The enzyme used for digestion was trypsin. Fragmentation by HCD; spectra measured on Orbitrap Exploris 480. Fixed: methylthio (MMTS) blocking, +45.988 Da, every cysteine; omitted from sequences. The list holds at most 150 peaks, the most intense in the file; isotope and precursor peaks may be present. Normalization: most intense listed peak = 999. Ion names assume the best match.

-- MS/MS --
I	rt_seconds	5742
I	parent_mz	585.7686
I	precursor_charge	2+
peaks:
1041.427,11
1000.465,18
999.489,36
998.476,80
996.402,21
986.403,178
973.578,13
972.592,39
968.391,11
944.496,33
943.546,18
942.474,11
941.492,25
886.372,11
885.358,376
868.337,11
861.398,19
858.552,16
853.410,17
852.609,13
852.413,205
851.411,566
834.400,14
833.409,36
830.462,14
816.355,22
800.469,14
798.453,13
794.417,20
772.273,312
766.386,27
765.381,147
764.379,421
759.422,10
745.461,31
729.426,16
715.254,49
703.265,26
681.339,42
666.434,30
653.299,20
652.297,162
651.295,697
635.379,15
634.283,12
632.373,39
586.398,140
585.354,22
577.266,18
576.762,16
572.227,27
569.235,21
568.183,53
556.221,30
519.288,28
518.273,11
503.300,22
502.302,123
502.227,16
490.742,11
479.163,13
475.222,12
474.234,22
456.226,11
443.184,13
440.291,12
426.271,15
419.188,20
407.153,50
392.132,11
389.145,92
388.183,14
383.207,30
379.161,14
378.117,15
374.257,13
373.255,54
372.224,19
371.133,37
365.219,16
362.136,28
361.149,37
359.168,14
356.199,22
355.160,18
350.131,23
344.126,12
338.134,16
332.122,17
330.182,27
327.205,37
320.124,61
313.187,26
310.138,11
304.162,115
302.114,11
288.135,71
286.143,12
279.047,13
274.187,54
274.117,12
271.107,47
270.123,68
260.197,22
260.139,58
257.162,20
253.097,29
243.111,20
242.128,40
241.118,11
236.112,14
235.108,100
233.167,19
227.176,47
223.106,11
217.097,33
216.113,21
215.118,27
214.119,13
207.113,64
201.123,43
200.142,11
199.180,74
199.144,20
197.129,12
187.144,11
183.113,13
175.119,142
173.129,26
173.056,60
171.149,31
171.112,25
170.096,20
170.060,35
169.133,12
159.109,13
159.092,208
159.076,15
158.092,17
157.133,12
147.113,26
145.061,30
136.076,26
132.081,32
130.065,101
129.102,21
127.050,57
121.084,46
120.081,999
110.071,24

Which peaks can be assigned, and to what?
immonium F at 120.08 | immonium F isotope at 121.08 | a2 at 145.06 | y1-NH3 at 158.09 | int(VV-CO) at 171.15 | b2 at 173.06 | int(SL-CO) at 173.13 | y1 at 175.12 | int(SL-H2O) at 183.11 | int(VV) at 199.14 | int(SL) at 201.12 | int(FS-CO) at 207.11 | int(FS-H2O) at 217.10 | int(FS) at 235.11 | int(FS) isotope at 236.11 | y2-NH3 at 257.16 | y2 at 274.19 | int(CE) at 279.05 | b3-H2O at 302.11 | b3 at 320.12 | y3 at 373.26 | y3 isotope at 374.26 | int(CEV) at 378.12 | a4 at 379.16 | b4-H2O at 389.15 | int(LCE) at 392.13 | b4 at 407.15 | int(SLCE) at 479.16 | y8-H2O++ at 490.74 | b5-H2O at 502.23 | y4 at 502.30 | y4 isotope at 503.30 | parent-H2O++ at 576.76 | parent-H2O++ isotope at 577.27 | y5 at 651.30 | y5 isotope at 652.30 | y5 2nd isotope at 653.30 | y6 at 764.38 | y6 isotope at 765.38 | y6 2nd isotope at 766.39 | y7 at 851.41 | y7 isotope at 852.41 | y7 2nd isotope at 853.41 | y8 at 998.48

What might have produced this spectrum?
GDFSLCEVVR (0.99)
Likely also present: WTLGFCDER (2+, m/z 586.75): b2 at 288.14 | y2 at 304.16 | y3 at 419.19 | y4 at 568.18 | y5 at 715.25 | y6 at 772.27 | y7 at 885.36 | y8 at 986.40